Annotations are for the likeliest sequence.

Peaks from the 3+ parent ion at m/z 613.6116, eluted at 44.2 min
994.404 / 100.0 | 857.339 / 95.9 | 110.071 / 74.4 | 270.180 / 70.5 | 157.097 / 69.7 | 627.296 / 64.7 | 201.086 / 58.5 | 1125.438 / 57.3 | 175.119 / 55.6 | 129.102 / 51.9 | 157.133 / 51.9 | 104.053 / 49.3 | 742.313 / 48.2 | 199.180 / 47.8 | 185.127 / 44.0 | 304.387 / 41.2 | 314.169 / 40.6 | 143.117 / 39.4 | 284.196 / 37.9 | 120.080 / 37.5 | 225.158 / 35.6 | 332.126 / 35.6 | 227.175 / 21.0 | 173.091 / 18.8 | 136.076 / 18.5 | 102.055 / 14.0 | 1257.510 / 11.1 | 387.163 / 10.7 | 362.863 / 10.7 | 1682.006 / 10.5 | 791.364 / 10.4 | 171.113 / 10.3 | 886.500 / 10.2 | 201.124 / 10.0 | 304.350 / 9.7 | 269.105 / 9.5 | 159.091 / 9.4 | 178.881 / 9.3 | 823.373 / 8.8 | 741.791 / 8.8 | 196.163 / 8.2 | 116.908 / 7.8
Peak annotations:
994.404 → y(8)
857.339 → y(7)
110.071 → immonium H
270.180 → b(3)
157.097 → b(2)
627.296 → y(5)
201.086 → AE internal
1125.438 → y(9)
175.119 → y(1)
129.102 → a(2)
157.133 → LA-CO internal
104.053 → immonium M
742.313 → y(6)
199.180 → LL-CO internal
185.127 → LA internal
314.169 → LAE internal
143.117 → GL-CO internal
284.196 → GLL internal
332.126 → AEM internal
227.175 → LL internal
173.091 → AE-CO internal
136.076 → immonium Y
102.055 → immonium E
171.113 → GL internal
269.105 → MH internal
Possible sequences: {"VGLLAEMMHDDGTMYR": 0.95, "VGILAEMMHDDGTMYR": 0.05}
Mods: none | Formula: C77H123N21O25S3 | Error: -1.7 ppm | Intensity explained: 83% | Backbone bonds with an ion: 8 of 15 | Precursor neutral mass: 1837.813 Da | Residues the ladder does not order: V1-G2, L4-M7, G12-Y15

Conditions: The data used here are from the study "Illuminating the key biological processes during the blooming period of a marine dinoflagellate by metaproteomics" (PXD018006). organism=Prorocentrum donghaiense. The sample: material: cells (field phytoplankton); setting: coastal sea, dinoflagellate bloom area; extract: tryptic peptides, high-pH reversed-phase fraction. Digestion of the proteins employed trypsin. These are HCD spectra acquired on Q Exactive HF.